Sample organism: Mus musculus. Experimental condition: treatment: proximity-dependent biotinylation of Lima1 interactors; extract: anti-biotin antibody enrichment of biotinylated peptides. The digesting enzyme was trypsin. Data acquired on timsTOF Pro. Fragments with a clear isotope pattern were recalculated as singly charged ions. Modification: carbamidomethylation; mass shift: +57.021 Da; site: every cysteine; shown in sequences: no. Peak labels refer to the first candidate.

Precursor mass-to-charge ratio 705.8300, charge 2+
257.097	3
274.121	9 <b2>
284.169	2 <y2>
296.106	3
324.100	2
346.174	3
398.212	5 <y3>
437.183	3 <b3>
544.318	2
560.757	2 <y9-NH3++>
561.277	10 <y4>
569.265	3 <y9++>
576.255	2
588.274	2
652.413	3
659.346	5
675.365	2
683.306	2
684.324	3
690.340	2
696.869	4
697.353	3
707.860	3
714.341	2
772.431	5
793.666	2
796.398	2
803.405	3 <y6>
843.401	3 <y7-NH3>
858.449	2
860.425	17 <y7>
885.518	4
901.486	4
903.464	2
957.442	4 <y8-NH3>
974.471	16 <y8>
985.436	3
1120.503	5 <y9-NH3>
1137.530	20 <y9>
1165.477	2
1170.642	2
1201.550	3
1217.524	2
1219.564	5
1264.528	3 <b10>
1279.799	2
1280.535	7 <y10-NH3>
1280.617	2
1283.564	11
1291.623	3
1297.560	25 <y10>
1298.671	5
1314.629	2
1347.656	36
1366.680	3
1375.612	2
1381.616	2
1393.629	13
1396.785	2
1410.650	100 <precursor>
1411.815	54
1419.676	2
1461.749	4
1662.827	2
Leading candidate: LCYNGEIYNHK (secure)
Modified residues: only the fixed ones
Molecular formula: C62H91N17O19S
Theoretical neutral mass: 1409.6398 Da
Precursor mass error: +4.0 ppm
Bond coverage: 9 of 10
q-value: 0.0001
Taxon: Mus musculus
Measured neutral mass: 1409.645 Da
Order taken from the database: E6-I7